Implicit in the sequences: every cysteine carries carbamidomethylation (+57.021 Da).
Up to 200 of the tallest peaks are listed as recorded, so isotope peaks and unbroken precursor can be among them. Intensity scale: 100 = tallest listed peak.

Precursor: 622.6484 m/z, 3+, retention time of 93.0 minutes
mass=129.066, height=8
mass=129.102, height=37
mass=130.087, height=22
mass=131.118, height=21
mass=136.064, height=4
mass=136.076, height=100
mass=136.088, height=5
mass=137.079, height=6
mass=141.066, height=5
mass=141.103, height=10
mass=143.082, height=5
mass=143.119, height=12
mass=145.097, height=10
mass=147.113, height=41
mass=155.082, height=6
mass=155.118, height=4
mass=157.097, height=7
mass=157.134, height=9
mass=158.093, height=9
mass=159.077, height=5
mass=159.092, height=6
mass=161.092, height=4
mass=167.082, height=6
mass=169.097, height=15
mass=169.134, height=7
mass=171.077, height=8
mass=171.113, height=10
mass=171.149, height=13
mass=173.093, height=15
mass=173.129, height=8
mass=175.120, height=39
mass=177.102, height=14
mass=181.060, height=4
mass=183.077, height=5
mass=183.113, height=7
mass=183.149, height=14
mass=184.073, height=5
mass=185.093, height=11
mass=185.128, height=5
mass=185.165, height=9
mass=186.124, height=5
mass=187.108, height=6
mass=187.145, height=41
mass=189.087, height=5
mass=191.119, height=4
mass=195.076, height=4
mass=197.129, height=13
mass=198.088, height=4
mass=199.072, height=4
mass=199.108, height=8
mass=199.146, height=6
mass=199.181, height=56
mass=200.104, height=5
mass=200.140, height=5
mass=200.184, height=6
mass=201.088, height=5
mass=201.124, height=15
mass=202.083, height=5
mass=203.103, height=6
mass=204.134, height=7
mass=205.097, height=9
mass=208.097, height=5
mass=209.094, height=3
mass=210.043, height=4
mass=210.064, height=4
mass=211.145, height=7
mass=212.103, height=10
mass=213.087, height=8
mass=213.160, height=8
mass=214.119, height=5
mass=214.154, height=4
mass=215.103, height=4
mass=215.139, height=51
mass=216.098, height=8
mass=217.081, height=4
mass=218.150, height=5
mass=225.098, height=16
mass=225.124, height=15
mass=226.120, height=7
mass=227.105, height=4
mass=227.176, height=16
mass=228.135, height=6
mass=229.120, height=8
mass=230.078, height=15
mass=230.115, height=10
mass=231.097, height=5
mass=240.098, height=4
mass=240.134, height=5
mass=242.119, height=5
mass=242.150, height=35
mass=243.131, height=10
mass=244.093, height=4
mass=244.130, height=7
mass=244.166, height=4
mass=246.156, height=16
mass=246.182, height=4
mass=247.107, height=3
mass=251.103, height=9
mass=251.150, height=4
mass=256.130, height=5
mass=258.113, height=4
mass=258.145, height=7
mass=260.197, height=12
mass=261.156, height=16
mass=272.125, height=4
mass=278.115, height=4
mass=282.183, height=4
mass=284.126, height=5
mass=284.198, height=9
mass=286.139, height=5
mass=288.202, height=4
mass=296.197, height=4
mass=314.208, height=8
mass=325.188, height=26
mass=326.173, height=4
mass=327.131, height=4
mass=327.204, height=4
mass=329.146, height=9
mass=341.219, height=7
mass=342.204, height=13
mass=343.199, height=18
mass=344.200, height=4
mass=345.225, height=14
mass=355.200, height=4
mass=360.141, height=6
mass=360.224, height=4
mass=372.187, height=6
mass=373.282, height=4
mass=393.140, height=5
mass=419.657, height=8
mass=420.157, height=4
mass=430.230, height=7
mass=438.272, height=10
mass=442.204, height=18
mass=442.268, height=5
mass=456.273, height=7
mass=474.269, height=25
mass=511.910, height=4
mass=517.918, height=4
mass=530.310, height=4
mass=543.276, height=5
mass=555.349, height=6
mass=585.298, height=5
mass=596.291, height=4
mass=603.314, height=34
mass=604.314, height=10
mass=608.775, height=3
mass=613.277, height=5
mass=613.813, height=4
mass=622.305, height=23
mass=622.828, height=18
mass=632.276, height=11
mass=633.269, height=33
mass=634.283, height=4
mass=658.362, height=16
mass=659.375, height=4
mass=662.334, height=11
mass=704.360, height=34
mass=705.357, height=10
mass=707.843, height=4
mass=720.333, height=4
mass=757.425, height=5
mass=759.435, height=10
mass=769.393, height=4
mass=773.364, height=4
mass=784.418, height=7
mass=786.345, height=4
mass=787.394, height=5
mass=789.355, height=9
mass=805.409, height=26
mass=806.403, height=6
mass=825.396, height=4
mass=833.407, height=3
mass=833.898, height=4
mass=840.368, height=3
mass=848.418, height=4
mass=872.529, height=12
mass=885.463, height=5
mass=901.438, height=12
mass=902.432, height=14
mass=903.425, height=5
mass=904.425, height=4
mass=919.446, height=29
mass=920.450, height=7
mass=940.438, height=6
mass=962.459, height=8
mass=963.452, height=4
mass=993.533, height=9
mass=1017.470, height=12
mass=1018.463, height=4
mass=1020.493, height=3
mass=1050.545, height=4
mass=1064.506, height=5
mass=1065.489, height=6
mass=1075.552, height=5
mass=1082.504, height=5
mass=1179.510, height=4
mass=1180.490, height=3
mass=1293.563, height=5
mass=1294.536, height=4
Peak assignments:
* 136.076 = immonium Y
* 137.079 = immonium Y iso1
* 158.093 = y1-NH3
* 175.120 = y1
* 214.154 = a2
* 225.124 = b2-NH3
* 229.120 = y4-NH3++
* 242.150 = b2
* 246.156 = y2
* 296.197 = TLV-H2O internal
* 314.208 = TLV internal
* 325.188 = b3-H2O
* 326.173 = b3-NH3
* 327.204 = LVN internal
* 329.146 = VND internal
* 343.199 = b3
* 344.200 = b3 iso1
* 345.225 = y3
* 360.141 = TEE internal
* 393.140 = NDY internal
* 438.272 = b4-H2O
* 442.268 = QTLV internal
* 456.273 = b4
* 474.269 = y4
* 555.349 = b5
* 585.298 = y5-H2O
* 603.314 = y5
* 604.314 = y5 iso1
* 704.360 = y6
* 705.357 = y6 iso1
* 784.418 = b7
* 787.394 = y7-H2O
* 805.409 = y7
* 901.438 = y8-H2O
* 902.432 = y8-NH3
* 919.446 = y8
* 920.450 = y8 iso1
* 1064.506 = y9-H2O
* 1065.489 = y9-NH3
* 1082.504 = y9
* 1179.510 = y10-H2O
* 1293.563 = y11-H2O
* 1294.536 = y11-NH3
Putative peptide: LQTLVNDYNTTEEVAR
Estimated probability: 99%
Other candidates: n/a
Mods: none
Elemental formula: C79H128N22O30
Calculated monoisotopic mass: 1864.9167 Da
Matched intensity: 31%
Bonds covered: 13 of 15
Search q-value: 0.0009
Order taken from the database: L1-Q2, N6-D7

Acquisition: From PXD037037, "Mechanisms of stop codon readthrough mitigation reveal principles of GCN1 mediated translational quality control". The study's record names Caenorhabditis elegans and Homo sapiens. Protease for the digest: trypsin. How were the spectra acquired? On Q Exactive HF, using HCD.